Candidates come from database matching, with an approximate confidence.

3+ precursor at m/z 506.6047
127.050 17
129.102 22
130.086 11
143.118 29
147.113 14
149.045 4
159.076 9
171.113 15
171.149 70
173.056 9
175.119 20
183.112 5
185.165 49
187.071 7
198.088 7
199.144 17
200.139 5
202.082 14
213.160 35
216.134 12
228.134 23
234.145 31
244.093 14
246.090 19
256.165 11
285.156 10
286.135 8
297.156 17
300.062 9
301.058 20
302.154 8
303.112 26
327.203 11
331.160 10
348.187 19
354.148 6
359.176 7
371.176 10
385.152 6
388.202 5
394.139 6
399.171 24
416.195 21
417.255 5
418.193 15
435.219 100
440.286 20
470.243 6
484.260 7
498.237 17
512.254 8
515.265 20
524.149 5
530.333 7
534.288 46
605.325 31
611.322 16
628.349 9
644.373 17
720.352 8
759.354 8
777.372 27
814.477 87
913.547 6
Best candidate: IVINMGIGDAVSNSK (very strong)
PTMs: none; Mass error: +0.2 ppm; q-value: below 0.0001; From protein: Large ribosomal subunit protein uL5 (rplE, A0A0B6ANK8); Measured neutral mass: 1516.792 Da; Residues the ladder does not order: I1-V2, I3-N4, M5-G6
Assignments: 129.102: y1-H2O, 130.086: y1-NH3, 143.118: int. GI-CO, 147.113: y1, 159.076: int. DA-CO, 171.113: int. GI, 173.056: int. GD, 185.165: a2, 187.071: int. DA, 200.139: int. IN-CO, 202.082: int. SN, 213.160: b2, 216.134: y2-H2O, 228.134: int. IN, 234.145: y2, 244.093: int. GDA, 246.090: int. NM, 302.154: int. MGI, 303.112: int. NMG, 327.203: int. VIN, 331.160: y3-NH3, 348.187: y3, 359.176: int. INM, 416.195: int. INMG, 418.193: y4-NH3, 435.219: y4, 440.286: b4, 534.288: y5, 605.325: y6, 611.322: b6-NH3, 628.349: b6, 720.352: y7, 777.372: y8
Likely also present: VVGLNILER/2 at m/z 506.81, with 175.119: y1, 199.144: b2, 256.165: b3, 644.373: y5, 814.477: y7, 913.547: y8

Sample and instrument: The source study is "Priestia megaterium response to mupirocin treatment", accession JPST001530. The material is from Priestia megaterium NBRC 15308 = ATCC 14581. Conditions of this sample: strain: NBRC 15308 (ATCC 14581). The peptides result from digestion with trypsin. Tandem mass spectra were obtained on Q Exactive.